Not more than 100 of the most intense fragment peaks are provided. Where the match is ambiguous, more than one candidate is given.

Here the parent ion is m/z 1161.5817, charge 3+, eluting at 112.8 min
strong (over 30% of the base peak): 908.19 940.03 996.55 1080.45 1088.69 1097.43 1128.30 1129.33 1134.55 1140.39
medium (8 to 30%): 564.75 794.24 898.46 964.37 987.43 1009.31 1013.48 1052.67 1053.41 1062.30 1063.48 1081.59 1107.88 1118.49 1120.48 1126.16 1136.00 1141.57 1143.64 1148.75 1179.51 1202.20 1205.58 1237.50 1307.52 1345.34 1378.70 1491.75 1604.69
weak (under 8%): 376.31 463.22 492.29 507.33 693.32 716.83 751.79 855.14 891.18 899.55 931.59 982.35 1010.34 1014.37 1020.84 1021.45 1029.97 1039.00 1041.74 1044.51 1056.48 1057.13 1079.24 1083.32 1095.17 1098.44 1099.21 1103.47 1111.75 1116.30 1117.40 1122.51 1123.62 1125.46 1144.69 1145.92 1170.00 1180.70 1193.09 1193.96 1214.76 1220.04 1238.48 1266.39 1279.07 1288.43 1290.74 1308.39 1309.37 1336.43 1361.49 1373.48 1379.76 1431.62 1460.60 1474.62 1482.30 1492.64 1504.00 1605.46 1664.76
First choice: (tmt)-ILGRNDDDSSEAM(ox)NDILAQVATNTETSK(tmt)
Probability: 99%
PTMs: a TMT 6/10/11-plex tag on the N-terminus, oxidation on M13 and a TMT 6/10/11-plex tag on K28
Precursor mass error: -0.4 ppm
Matched intensity: 52%
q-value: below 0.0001
Neutral mass: 3481.723 Da
Matched peaks:
y(1)+: 376.31
y(2)+: 463.22
y(4)+: 693.32
y(5)+: 794.24
y(6)+: 908.19
y(7)+: 1009.31
y(8)+: 1080.45
y(9)+: 1179.51
y(10)+: 1307.52
y(11)+: 1378.70
y(12)+: 1491.75
y(13)+: 1604.69
y(19)++: 1134.55
b(6)+: 898.46
b(7)+: 1013.48
b(8)+: 1128.30
b(8)++: 564.75
b(11)+: 1431.62
b(15)++: 940.03
b(16)++: 996.55
b(17)++: 1053.41
b(18)++: 1088.69
b(20)++: 1202.20
b(21)++: 1237.50
b(23)++: 1345.34
y(8)-H2O+: 1062.30
b(16)-H2O++: 987.43
b(19)-H2O++: 1143.64
b(6)+ iso1: 899.55
y(7)+ iso1: 1010.34
b(7)+ iso1: 1014.37
y(8)+ iso1: 1081.59
y(9)+ iso1: 1180.70
y(10)+ iso1: 1308.39
y(11)+ iso1: 1379.76
y(12)+ iso1: 1492.64

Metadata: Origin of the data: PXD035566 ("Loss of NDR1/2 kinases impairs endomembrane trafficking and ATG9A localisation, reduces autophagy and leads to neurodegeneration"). Species sampled: Mus musculus. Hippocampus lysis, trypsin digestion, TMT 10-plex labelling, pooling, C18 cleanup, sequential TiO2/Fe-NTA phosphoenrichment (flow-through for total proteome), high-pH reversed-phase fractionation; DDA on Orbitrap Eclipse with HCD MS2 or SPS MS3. Sample conditions: strain: C57BL/6J background; material: hippocampus; time: postnatal day 20; extract: total proteome (phospho-enrichment flow-through), high-pH reversed-phase fraction; tmt mix: 5 control and 5 Ndr1/2 double knockout hippocampi; fraction: high-pH fraction 4. The digestion used trypsin. Acquired on Orbitrap Eclipse with CID. Expect fragment mass errors of up to 0.5 m/z.